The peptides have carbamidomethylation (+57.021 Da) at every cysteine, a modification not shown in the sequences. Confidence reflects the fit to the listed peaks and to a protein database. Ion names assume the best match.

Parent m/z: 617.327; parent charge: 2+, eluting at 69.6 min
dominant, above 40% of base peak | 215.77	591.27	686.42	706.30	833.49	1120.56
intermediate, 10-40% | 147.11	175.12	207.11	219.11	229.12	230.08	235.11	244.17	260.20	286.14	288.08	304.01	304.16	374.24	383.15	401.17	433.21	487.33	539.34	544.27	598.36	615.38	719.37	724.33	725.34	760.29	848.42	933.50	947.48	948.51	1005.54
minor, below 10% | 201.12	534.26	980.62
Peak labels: 147.11 y1, 201.12 a2, 219.11 int FA, 229.12 b2, 260.20 y2, 286.14 b3, 288.08 int N(deam)GD, 374.24 y3, 383.15 b4-H2O, 401.17 b4, 487.33 y4, 598.36 y5-NH3, 615.38 y5, 686.42 y6, 833.49 y7, 948.51 y8, 1005.54 y9, 1120.56 y10
Candidate: LN(deam)GDFAQLNLK
Assignment confidence: 0.99
Other candidates: n/a
Modifications: deamidation on N2
Chemical formula: C55H88N14O18
Theoretical neutral mass: 1232.6401 Da
Cleavages seen: 10 of 10
From protein: Cadherin-2 (CDH2, P19534)
Protein positions: 657-667
Organism: Bos taurus

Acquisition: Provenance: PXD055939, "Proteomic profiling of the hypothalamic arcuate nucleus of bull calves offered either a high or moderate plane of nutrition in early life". Sample from Bos taurus. Tissue homogenised with beads, protein extracted and digested with the PreOmics iST kit; peptides in 3% acetonitrile/0.1% formic acid analysed by label-free nanoLC-MS/MS on an M-Class UPLC coupled to a Q Exactive HF-X; MaxQuant/Andromeda search. Sample details: material: hypothalamic arcuate nucleus. The sample was digested using trypsin. The peptide ions were fragmented by HCD.